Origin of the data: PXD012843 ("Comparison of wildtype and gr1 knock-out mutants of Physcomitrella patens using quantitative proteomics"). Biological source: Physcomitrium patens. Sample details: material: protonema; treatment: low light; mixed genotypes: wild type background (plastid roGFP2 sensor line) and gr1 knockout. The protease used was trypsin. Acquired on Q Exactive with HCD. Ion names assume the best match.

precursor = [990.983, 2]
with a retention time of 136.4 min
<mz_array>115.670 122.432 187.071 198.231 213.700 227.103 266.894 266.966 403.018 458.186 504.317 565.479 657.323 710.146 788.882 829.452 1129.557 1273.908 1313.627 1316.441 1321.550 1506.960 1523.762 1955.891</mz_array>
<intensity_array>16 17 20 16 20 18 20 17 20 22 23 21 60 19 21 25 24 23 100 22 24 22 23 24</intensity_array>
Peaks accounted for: 504.317 -> y4, 829.452 -> y7 +PNN, 1313.627 -> y11, 657.323 -> y11^2+, 1523.762 -> y13 +PL, 458.186 -> b5, 187.071 -> internal GE, 227.103 -> internal EP
Possible identities: {"AAGEEPLPEEEPNNPIFK": 0.60, "other": 0.40}